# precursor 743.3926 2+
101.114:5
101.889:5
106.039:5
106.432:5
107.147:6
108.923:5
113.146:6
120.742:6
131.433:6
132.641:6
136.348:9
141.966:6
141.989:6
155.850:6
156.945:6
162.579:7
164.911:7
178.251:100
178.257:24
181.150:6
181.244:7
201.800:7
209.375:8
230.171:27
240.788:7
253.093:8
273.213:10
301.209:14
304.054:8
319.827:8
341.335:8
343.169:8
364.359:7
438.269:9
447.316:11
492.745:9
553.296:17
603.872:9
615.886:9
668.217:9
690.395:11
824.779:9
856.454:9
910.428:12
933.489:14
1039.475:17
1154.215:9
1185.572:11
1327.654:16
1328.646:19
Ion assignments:
- 230.17: cleaved tag
- 273.21: a1
- 301.21: b1
- 438.27: b2
- 447.32: y2
- 553.30: b3
- 910.43: b6
- 933.49: y6
- 1039.48: b7
- 1185.57: y8
Proposed peptides:
* (tmt)-AHDENNEAK(tmt): 0.99
Elemental formula: C56[13C]8H102N16[15N]2O22
Monoisotopic mass: 1484.7625 Da
Backbone bonds with an ion: 5 of 8
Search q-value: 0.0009
Species: Desulfitobacterium hafniense
Observed mass: 1484.771 Da
Residues the ladder does not order: E4-N6, A8-K9

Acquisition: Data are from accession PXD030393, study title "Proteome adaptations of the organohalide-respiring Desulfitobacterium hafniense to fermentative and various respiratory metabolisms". The sample was taken from Desulfitobacterium hafniense DCB-2. Sample details: strain: DCB-2; material: cells; extract: OFF-Gel peptide fraction; fraction: 01. Protease for the digest: trypsin. Precursors were fragmented using HCD; instrument: Orbitrap Fusion Lumos.